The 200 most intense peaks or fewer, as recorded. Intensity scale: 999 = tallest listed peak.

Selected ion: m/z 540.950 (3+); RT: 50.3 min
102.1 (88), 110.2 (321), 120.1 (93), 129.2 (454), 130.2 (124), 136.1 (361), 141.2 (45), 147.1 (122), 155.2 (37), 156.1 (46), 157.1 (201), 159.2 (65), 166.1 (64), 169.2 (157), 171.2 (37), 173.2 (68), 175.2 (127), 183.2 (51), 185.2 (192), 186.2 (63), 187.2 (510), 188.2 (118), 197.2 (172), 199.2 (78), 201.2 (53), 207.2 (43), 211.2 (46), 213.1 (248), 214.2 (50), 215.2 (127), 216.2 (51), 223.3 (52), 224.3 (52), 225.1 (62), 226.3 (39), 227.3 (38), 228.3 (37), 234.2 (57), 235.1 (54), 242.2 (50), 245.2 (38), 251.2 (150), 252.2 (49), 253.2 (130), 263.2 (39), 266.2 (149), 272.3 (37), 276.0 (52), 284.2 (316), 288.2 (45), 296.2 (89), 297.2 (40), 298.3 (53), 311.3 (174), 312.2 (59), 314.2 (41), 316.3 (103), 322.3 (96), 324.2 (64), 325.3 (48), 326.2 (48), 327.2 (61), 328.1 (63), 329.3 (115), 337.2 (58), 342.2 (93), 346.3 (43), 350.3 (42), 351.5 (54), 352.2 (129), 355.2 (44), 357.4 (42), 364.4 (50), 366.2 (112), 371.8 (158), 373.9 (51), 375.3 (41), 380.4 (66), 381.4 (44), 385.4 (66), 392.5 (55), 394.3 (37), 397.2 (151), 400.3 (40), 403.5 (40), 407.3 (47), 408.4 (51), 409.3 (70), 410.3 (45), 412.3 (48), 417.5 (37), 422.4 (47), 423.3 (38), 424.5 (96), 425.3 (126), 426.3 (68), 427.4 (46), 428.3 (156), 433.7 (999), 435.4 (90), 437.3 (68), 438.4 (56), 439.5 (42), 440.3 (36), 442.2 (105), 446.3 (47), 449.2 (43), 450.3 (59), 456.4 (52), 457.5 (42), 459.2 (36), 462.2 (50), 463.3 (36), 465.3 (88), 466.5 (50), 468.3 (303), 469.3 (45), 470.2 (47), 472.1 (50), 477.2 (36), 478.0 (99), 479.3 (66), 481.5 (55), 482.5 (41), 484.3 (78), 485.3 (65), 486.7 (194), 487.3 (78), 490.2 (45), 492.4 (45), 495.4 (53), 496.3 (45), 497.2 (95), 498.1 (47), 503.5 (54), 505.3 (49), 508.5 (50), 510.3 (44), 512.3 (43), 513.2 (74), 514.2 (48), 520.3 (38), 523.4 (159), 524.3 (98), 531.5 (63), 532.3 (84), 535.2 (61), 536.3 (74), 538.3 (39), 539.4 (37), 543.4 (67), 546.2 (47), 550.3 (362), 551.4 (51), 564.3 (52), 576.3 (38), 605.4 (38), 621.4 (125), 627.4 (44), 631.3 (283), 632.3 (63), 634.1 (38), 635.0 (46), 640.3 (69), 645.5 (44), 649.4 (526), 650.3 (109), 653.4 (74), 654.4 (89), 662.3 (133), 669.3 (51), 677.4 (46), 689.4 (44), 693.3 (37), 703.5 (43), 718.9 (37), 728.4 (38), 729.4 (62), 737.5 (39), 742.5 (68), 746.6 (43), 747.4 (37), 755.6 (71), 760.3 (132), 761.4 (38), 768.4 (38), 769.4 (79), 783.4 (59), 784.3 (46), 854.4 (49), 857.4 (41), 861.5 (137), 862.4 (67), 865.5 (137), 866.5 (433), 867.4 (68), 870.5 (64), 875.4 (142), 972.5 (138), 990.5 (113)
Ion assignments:
110.2,imm H
129.2,y1-H2O
136.1,imm Y
147.1,y1
157.1,a2
185.2,b2
266.2,y2-H2O
284.2,y2
298.3,b3
316.3,y5²⁺ or b6-H2O²⁺
397.2,y3
435.4,b4
468.3,y4
469.3,y4 isotope
486.7,y8²⁺ or b9-H2O²⁺
532.3,b5-H2O
550.3,b5
551.4,b5 isotope
621.4,a6
631.3,y5
632.3,y5 isotope
649.4,b6
650.3,b6 isotope
662.3,y11²⁺
760.3,y6
761.4,y6 isotope
861.5,b8
862.4,b8 isotope
875.4,y7
972.5,y8
990.5,b9
Assignment: ALIHDVPDEYAIHK
Confidence: 50%
Next best: ALIHDVPDEYALHK, probability 50%

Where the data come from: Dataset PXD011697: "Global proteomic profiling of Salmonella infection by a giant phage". Conditions of this sample: organism: Salmonella enterica serovar Typhimurium; material: cells; medium: M9CA medium with glucose. enzyme=trypsin. Instrument of acquisition: Orbitrap Fusion Lumos. Fragments were measured at unit resolution, so match them within 0.5 m/z.